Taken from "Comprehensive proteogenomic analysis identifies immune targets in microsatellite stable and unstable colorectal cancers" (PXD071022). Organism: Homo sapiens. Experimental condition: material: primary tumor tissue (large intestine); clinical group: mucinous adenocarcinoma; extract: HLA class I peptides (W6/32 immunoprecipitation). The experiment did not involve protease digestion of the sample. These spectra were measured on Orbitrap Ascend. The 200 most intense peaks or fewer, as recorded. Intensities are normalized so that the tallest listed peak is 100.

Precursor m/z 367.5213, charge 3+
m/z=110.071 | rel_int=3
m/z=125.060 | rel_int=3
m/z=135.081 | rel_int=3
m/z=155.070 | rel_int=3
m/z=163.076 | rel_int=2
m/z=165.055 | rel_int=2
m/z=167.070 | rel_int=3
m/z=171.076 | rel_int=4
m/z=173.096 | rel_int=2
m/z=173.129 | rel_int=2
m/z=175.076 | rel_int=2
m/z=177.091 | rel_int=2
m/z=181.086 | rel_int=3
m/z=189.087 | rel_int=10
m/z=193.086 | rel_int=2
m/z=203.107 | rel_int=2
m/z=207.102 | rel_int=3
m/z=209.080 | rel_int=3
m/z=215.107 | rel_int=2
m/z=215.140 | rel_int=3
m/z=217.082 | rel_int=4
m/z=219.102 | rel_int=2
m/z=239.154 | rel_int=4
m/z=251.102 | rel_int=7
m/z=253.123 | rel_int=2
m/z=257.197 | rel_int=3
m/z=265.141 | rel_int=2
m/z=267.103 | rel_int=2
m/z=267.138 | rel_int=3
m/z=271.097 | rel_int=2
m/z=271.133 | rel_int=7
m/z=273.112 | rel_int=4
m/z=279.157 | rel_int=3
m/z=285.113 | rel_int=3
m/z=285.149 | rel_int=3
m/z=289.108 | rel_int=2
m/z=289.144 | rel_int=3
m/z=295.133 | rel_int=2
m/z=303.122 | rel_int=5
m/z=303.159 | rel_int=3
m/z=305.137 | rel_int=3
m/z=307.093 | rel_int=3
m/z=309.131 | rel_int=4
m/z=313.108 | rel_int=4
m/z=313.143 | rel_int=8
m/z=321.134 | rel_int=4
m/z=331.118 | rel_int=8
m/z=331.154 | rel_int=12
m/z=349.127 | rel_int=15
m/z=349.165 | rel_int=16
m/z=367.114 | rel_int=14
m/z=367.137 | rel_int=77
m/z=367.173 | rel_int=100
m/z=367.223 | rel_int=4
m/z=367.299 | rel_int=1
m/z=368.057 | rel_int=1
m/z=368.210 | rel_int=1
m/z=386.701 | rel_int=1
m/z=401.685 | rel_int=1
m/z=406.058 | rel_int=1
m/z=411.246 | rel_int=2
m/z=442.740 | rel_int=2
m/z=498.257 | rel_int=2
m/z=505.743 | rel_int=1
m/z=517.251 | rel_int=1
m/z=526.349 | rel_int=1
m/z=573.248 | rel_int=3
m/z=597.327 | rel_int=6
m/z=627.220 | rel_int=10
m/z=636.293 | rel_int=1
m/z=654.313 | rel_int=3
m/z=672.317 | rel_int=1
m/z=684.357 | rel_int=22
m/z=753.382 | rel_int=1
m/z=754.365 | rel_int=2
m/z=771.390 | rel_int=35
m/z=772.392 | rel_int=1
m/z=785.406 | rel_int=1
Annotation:
411.246 y3 +RHV
597.327 y4 +W
684.357 y5 +S
771.390 y6 +S
442.740 y7 2+ +L
217.082 b2 +SE
753.382 y6-H2O
754.365 y6-NH3
498.257 y8-H2O 2+
189.087 a2
517.251 int(SSWR)
110.071 immonium H
772.392 y6 M+1
Ranked matches:
#1 SELSSWRHV	0.99
Modifications: none | Elemental formula: C48H73N15O15 | Backbone bonds with an ion: 5 of 8 | Protein match: SUN domain-containing protein 1 (SUN1, O94901) | Residues: 487-495